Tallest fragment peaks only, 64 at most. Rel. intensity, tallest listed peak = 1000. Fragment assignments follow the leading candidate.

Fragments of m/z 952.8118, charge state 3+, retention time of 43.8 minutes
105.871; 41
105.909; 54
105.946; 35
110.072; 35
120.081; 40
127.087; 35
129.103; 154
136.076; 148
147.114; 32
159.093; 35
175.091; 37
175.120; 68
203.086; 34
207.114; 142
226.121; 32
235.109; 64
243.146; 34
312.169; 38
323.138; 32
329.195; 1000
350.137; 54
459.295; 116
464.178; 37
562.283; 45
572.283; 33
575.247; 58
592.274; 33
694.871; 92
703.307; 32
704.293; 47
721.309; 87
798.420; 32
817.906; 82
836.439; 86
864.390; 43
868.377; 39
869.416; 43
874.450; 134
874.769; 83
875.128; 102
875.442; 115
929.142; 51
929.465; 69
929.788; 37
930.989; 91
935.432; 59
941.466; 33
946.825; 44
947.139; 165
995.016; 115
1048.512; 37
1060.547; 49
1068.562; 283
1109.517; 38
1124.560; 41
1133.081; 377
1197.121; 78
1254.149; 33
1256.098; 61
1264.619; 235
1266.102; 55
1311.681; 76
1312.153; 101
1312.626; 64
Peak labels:
175.120: y1
329.195: y3
572.283: y5
864.390: y7
935.432: y8
1048.512: y9
694.871: y12^2+
817.906: y14^2+
874.450: y15^2+
930.989: y16^2+
995.016: y17^2+
1068.562: y18^2+
1133.081: y19^2+
1197.121: y20^2+
1254.149: y21^2+
836.439: y21^3+
235.109: b2
350.137: b3
464.178: b4
592.274: b5
721.309: b6
868.377: b7
1109.517: b9
1264.619: b21^2+
312.169: y3-NH3
1124.560: y19-NH3^2+
575.247: b5-NH3
703.307: b6-H2O
704.293: b6-NH3
1256.098: b21-NH3^2+
207.114: a2
947.139: precursor-NH3^3+
243.146: int. NK
120.081: F immonium
136.076: Y immonium
Proposed peptide: AYDNKEFQIIMDRLALAYEQDPGR [confident]
Mods: none; Precursor mass error: +7.8 ppm; Matched intensity: 71%; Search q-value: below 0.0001; Species: Nitratidesulfovibrio vulgaris; Order not shown by the fragments: A1-Y2, M11-D12, R13-A15, Y18-E19, Q20-D21, P22-G23

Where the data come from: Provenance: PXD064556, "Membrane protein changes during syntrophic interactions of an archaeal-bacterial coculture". Species listed for the study: Nitratidesulfovibrio vulgaris str. Hildenborough and Methanococcus maripaludis S2. The sample: material: whole cells; medium: CCMA medium, anaerobic, 37 °C; time: stationary phase. Protein digestion was performed with trypsin. Spectra were acquired by HCD fragmentation; the instrument was Orbitrap Exploris 480.